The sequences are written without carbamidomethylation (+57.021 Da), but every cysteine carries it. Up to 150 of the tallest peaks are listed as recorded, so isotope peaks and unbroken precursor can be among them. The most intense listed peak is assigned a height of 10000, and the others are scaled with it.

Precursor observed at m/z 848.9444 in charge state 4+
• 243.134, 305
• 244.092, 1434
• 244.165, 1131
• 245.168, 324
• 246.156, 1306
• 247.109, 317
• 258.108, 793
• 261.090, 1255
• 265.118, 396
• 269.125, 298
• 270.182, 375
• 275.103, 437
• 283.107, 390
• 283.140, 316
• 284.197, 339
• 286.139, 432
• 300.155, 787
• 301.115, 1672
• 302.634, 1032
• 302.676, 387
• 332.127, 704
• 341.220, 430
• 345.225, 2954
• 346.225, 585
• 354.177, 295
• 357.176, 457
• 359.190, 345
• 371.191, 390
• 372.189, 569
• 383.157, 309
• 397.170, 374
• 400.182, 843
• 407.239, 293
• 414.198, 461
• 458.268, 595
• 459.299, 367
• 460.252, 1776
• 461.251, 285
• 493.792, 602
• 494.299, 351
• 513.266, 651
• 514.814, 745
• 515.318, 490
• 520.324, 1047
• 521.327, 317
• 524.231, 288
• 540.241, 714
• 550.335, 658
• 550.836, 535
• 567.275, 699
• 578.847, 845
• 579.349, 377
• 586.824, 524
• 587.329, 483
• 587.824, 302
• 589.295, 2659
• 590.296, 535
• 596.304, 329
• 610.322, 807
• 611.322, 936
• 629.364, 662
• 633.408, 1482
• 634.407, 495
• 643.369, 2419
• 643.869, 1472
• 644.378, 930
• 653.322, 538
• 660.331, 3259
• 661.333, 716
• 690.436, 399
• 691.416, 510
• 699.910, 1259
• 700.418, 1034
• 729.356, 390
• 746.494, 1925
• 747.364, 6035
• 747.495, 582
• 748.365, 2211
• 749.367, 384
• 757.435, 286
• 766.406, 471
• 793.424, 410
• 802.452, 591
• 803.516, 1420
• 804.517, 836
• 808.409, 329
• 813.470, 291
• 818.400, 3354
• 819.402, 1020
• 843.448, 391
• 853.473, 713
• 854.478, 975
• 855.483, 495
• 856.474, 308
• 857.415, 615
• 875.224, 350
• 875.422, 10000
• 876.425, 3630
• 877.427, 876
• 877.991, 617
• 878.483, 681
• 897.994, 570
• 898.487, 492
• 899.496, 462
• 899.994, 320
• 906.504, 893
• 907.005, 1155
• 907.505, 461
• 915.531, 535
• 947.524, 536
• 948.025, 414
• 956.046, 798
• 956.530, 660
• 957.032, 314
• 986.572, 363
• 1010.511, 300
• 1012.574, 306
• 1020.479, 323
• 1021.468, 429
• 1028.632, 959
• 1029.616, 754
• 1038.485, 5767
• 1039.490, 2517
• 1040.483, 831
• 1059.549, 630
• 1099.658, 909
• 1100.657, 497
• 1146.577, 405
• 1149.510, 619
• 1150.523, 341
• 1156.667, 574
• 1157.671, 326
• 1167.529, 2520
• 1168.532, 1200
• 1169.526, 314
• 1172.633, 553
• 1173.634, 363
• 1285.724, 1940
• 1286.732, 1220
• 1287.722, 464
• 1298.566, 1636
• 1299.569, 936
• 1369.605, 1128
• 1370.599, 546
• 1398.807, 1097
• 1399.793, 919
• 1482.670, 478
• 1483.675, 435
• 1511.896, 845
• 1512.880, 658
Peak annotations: 246.156 [y2] | 345.225 [y3] | 460.252 [y4] | 589.295 [y5] | 660.331 [y6] | 747.364 [y7] | 818.400 [y8] | 875.422 [y9] | 1038.485 [y10] | 1167.529 [y11] | 1298.566 [y12] | 1369.605 [y13] | 284.197 [b3] | 520.324 [b5] | 633.408 [b6] | 746.494 [b7] | 803.516 [b8] | 1028.632 [b10] | 514.814 [b10²⁺] | 1099.658 [b11] | 550.335 [b11²⁺] | 578.847 [b12²⁺] | 1285.724 [b13] | 643.369 [b13²⁺] | 1398.807 [b14] | 699.910 [b14²⁺] | 1511.896 [b15] | 813.470 [b16²⁺] | 877.991 [b17²⁺] | 906.504 [b18²⁺] | 956.046 [b19²⁺] | 1012.574 [b20²⁺] | 729.356 [y7-H2O] | 857.415 [y9-H2O] | 1020.479 [y10-H2O] | 1021.468 [y10-NH3] | 1149.510 [y11-H2O] | 897.994 [b18-NH3²⁺] | 947.524 [b19-NH3²⁺] | 243.134 [EL internal] | 244.092 [NE internal] | 258.108 [AGE internal] | 261.090 [ME internal] | 270.182 [LGV internal] | 283.140 [GPQ internal] | 286.139 [EGV internal] | 300.155 [GEL internal] | 301.115 [NEG internal] | 332.127 [AME internal] | 341.220 [LIN internal] | 354.177 [GPQA internal] | 357.176 [INE internal] | 371.191 [AGEL internal] | 400.182 [NEGV internal] | 407.239 [LGVH internal] | 414.198 [INEG internal] | 596.304 [PQAGEL internal] | 346.225 [y3 isotope] | 461.251 [y4 isotope] | 515.318 [b10²⁺ isotope] | 521.327 [b5 isotope] | 550.836 [b11²⁺ isotope] | 579.349 [b12²⁺ isotope] | 590.296 [y5 isotope] | 634.407 [b6 isotope] | 643.869 [b13²⁺ isotope] | 661.333 [y6 isotope] | 700.418 [b14²⁺ isotope] | 747.495 [b7 isotope] | 748.365 [y7 isotope] | 749.367 [y7 2nd isotope] | 804.517 [b8 isotope] | 819.402 [y8 isotope] | 876.425 [y9 isotope] | 877.427 [y9 2nd isotope] | 907.005 [b18²⁺ isotope] | 907.505 [b18²⁺ 2nd isotope] | 948.025 [b19-NH3²⁺ isotope] | 1039.490 [y10 isotope] | 1100.657 [b11 isotope] | 1150.523 [y11-H2O isotope] | 1168.532 [y11 isotope] | 1169.526 [y11 2nd isotope] | 1286.732 [b13 isotope] | 1299.569 [y12 isotope] | 1370.599 [y13 isotope]
Sequence: ILGVHLLGPQAGELINEGVLAMEYGASAEDVAR, firm, 99%
Modified residues: none | Theoretical neutral mass: 3391.7446 Da | Precursor mass error: +1.1 ppm | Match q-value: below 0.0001 | Protein match: Dihydrolipoyl dehydrogenase (EmuJ_000870200, A0A068Y997) | Location: 435-467 | Organism: Echinococcus multilocularis | Precursor neutral mass: 3391.748 Da | Order not shown by the fragments: I1-G3, V4-H5, P9-Q10, A32-R33

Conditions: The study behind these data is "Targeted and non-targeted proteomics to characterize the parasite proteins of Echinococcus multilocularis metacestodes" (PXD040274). Species: Echinococcus multilocularis. Recorded for this sample: material: metacestode vesicle tissue; method: nanoLC C18, Q Exactive, data-dependent label-free. Proteolytic enzyme: trypsin. Fragmentation mode: HCD.